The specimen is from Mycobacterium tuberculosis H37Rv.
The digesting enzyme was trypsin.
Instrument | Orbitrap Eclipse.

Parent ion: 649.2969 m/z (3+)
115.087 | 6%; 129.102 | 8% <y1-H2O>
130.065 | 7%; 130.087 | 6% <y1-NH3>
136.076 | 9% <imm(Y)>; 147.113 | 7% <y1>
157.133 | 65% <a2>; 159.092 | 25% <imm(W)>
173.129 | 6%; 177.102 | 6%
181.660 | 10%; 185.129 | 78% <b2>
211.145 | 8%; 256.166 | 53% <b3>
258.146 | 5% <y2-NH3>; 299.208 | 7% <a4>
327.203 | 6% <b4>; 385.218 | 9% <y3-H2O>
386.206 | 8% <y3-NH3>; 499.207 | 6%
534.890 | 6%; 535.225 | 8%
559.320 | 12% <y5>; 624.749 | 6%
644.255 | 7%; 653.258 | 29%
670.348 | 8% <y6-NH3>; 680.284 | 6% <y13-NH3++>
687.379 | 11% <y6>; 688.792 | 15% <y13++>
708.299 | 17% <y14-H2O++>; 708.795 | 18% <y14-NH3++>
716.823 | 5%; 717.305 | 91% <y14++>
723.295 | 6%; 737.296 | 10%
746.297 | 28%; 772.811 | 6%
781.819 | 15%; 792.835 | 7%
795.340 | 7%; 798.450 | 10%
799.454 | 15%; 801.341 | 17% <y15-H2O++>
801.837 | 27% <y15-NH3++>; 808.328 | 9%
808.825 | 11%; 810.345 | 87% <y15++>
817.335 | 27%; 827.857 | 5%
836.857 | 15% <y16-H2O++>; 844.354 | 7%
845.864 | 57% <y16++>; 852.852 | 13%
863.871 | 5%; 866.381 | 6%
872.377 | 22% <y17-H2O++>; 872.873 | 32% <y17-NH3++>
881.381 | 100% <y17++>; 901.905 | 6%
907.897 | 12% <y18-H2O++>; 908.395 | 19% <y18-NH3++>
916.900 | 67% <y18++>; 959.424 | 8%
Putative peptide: LAAAWGGSGSEAYQGVQQK and a calcium ion in place of two protons (+37.947 Da), position not fixed by the fragments, 90%
From protein: 6 kDa early secretory antigenic target (esxA, P9WNK7)
Species: Mycobacterium tuberculosis